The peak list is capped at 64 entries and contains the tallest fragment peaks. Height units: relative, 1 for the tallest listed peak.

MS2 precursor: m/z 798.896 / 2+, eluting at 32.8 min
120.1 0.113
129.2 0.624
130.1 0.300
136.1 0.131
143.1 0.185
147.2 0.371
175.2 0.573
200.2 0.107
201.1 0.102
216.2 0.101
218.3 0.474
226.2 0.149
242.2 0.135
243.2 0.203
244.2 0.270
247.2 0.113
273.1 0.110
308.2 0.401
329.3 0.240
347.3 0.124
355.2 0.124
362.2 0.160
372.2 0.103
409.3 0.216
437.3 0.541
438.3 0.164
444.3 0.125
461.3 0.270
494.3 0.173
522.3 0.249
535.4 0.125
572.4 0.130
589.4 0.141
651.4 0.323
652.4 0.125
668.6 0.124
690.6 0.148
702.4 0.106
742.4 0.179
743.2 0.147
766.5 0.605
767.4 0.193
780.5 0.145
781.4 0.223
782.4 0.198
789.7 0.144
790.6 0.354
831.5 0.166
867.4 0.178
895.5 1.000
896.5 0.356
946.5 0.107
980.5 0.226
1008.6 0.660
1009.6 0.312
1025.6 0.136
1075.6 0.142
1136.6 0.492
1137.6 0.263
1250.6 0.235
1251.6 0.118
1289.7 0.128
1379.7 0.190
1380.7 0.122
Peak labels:
- 147.2: y1 +K
- 218.3: y2 +A
- 347.3: y3 +E
- 461.3: y4 +N
- 589.4: y5 +Q
- 702.4: y6 +L
- 831.5: y7 +E
- 946.5: y8 +D
- 1075.6: y9 +E
- 1289.7: y11 +TL
- 742.4: y12++ +H[Carbamidomethyl]
- 308.2: b2 +IH[Carbamidomethyl]
- 409.3: b3 +T
- 522.3: b4 +L
- 651.4: b5 +E
- 766.5: b6 +D
- 895.5: b7 +E
- 1008.6: b8 +L
- 1136.6: b9 +Q
- 1250.6: b10 +N
- 1379.7: b11 +E
- 690.6: b11++
- 129.2: y1-H2O
- 200.2: y2-H2O
- 329.3: y3-H2O
- 444.3: y4-NH3
- 572.4: y5-NH3
- 494.3: a4
- 867.4: a7
- 652.4: b5 iso1
- 767.4: b6 iso1
- 896.5: b7 iso1
- 1009.6: b8 iso1
- 1137.6: b9 iso1
- 1251.6: b10 iso1
- 1380.7: b11 iso1
Possible sequences:
1. IH[Carbamidomethyl]TLEDELQNEAK (prob. 70%)
Neutral mass: 1595.777 Da

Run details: Organism(s): Exaiptasia diaphana. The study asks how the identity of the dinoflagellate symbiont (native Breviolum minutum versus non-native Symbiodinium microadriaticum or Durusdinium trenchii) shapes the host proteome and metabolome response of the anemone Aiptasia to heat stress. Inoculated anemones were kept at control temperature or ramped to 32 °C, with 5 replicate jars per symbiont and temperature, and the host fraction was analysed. Sample details: material: host tissue fraction (symbionts removed). The protease used was trypsin. Which instrument and fragmentation? Orbitrap Fusion Lumos and HCD. MS2 resolution: low (0.5 m/z tolerance).